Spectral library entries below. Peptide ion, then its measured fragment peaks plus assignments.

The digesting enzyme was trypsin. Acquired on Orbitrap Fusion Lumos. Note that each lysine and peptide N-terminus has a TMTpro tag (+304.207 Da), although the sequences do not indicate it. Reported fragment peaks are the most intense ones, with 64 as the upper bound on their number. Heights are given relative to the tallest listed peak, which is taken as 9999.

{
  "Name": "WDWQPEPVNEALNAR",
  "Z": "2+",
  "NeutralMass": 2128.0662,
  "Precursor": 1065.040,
  "peak_mz": [175.119, 226.813, 226.829, 230.170, 233.185, 246.156, 305.214, 311.172, 343.172, 360.199, 423.223, 440.212, 463.299, 473.282, 491.294, 511.249, 544.319, 606.320, 624.328, 666.307, 673.361, 745.450, 764.404, 770.377, 787.405, 791.401, 792.399, 793.883, 809.426, 892.464, 920.458, 966.501, 983.395, 983.525, 1056.536, 1112.567, 1113.566, 1146.552, 1192.595, 1193.597, 1209.620, 1210.623, 1319.663, 1320.660, 1337.676, 1338.682, 1343.688, 1506.740, 1507.738, 1523.758, 1524.762, 1586.765, 1621.770, 1622.754, 1638.787, 1639.788, 1825.857, 1900.892, 1957.928, 1968.938, 1970.939, 1972.948, 1974.955, 2003.951],
  "y": [821, 1216, 1984, 1142, 267, 369, 965, 298, 591, 653, 363, 370, 2231, 609, 2817, 496, 2563, 8894, 394, 279, 545, 306, 1607, 451, 717, 465, 3197, 322, 1322, 1513, 6790, 390, 279, 5874, 1426, 374, 509, 1662, 537, 601, 9491, 9999, 290, 1067, 1550, 1578, 307, 327, 348, 3732, 7233, 343, 312, 379, 1308, 2745, 747, 774, 1197, 2105, 2306, 2900, 6997, 281],
  "assignment": ["y1", "", "", "", "", "y2", "intact tag", "PVN internal", "y3-17", "y3", "PEPV internal", "EPVN internal", "a1", "y4", "b1", "PVNEA internal", "y5", "b2", "", "PEPVNE internal", "y6", "", "a3", "y7-17", "y7", "", "b3", "", "", "a4", "b4", "y9-17", "", "y9", "", "y10", "y10 M+1", "b6", "y11-17", "y11-17 M+1", "y11", "y11 M+1", "y12-18", "y12-17", "y12", "y12 M+1", "", "y13-17", "y13-17 M+1", "y13", "", "", "y14-17", "", "y14", "", "", "", "", "", "", "", "", ""]
}
Chance of being right: 99%

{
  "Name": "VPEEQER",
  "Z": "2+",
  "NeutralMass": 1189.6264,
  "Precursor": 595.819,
  "peak_mz": [175.119, 226.818, 227.102, 230.170, 232.176, 240.097, 258.108, 266.435, 267.092, 270.108, 287.134, 304.160, 305.214, 322.518, 356.144, 369.140, 373.172, 376.230, 376.287, 404.282, 414.210, 415.193, 420.246, 432.220, 437.622, 466.193, 475.002, 484.203, 531.788, 551.211, 561.262, 613.246, 630.276, 630.379, 727.325, 745.348, 759.422, 770.331, 771.417, 771.936, 787.357, 843.763, 859.481, 886.424, 887.473, 959.465, 961.476, 1013.475, 1016.501, 1018.486, 1029.497, 1031.497, 1033.508, 1035.515, 1155.953],
  "y": [1858, 1863, 427, 307, 186, 220, 257, 183, 154, 210, 298, 213, 767, 172, 607, 230, 286, 382, 1643, 4653, 164, 293, 203, 1259, 189, 266, 205, 812, 363, 168, 1559, 578, 217, 1235, 470, 291, 1055, 1435, 238, 203, 5301, 187, 200, 305, 434, 469, 415, 901, 719, 917, 3088, 8161, 3873, 9999, 217],
  "assignment": ["y1", "", "", "", "", "", "", "", "", "", "y2-17", "y2", "intact tag", "", "PEE internal", "", "", "", "a1", "b1", "y3-18", "y3-17", "", "y3", "", "", "", "PEEQ internal", "", "", "y4", "PEEQE internal", "", "b3", "", "", "b4", "y6-17", "", "", "y6", "", "a5", "", "b5", "", "", "", "", "", "", "", "", "", ""]
}
Chance of being right: 99%

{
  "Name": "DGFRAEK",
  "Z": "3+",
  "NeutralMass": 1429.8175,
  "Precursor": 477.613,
  "peak_mz": [212.856, 226.811, 226.827, 230.170, 292.355, 305.214, 344.173, 349.534, 361.198, 378.268, 388.251, 388.288, 390.720, 395.740, 406.262, 420.240, 451.320, 454.770, 490.759, 499.764, 505.330, 506.298, 523.296, 548.333, 566.811, 580.363, 592.323, 596.336, 624.331, 635.350, 636.347, 638.356, 651.402, 745.350, 745.427, 754.410, 763.406, 826.383, 834.441, 843.402, 850.456, 852.456, 854.465, 856.474, 884.456, 978.500, 1044.540, 1046.544, 1091.529, 1094.530, 1099.554, 1103.564, 1108.551, 1112.553, 1116.577, 1120.588, 1122.584, 1148.569],
  "y": [270, 874, 2695, 1297, 273, 1775, 319, 394, 4714, 318, 728, 872, 731, 310, 2964, 2230, 1735, 417, 778, 4020, 1178, 5033, 921, 358, 1047, 724, 281, 567, 925, 5394, 6316, 9999, 1301, 491, 322, 309, 1043, 440, 631, 552, 719, 820, 693, 1882, 363, 463, 324, 554, 772, 616, 422, 1087, 3665, 3270, 2562, 6808, 3125, 1204],
  "assignment": ["", "", "", "", "", "intact tag", "", "", "", "", "", "", "b4^2", "y4-17^2", "", "b1", "y1", "", "b6^2", "", "", "y6^2", "", "", "", "y2", "", "a3", "b3", "", "", "", "y3", "", "", "", "b4-17", "", "b5-17", "", "", "", "", "", "", "", "", "", "", "", "", "", "", "", "", "", "", ""]
}
Chance of being right: 98%